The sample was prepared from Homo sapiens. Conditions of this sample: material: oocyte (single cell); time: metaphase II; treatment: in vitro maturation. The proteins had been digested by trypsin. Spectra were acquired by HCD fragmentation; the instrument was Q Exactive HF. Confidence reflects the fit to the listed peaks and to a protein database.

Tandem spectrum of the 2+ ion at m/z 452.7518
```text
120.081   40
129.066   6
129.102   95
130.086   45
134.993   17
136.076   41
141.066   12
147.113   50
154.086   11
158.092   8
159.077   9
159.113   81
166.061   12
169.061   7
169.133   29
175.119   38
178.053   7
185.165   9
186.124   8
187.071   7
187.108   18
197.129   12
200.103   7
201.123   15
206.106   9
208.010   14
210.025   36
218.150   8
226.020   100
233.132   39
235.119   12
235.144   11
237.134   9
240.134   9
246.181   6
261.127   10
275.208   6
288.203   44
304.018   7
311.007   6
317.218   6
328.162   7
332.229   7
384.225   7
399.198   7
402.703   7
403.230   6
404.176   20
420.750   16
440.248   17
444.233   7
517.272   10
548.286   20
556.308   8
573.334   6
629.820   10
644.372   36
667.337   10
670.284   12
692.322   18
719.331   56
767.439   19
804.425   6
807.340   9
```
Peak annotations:
- y(1) +K, 147.113
- y(2) +V, 246.181
- y(3) +A, 317.218
- y(5) +QQ, 573.334
- y(6) +A, 644.372
- b(2) +M(+15.99)L, 261.127
- y(1)-H2O, 129.102
- y(1)-NH3, 130.086
- y(5)-NH3, 556.308
- b(2)-CH4SO, 197.129
- a(2), 233.132
- precursor-CH4SO++, 420.750
- precursor-NH3++, 444.233
Call: M(+15.99)LAQQAVK (prob. 99%)
Modified residues: oxidation on M1; Elemental formula: C38H69N11O12S; Calculated monoisotopic mass: 903.4848 Da; Explained intensity: 27%; Cleavages seen: 5 of 7; Protein match: Dolichyl-diphosphooligosaccharide--protein glycosyltransferase subunit 2 (RPN2, P04844)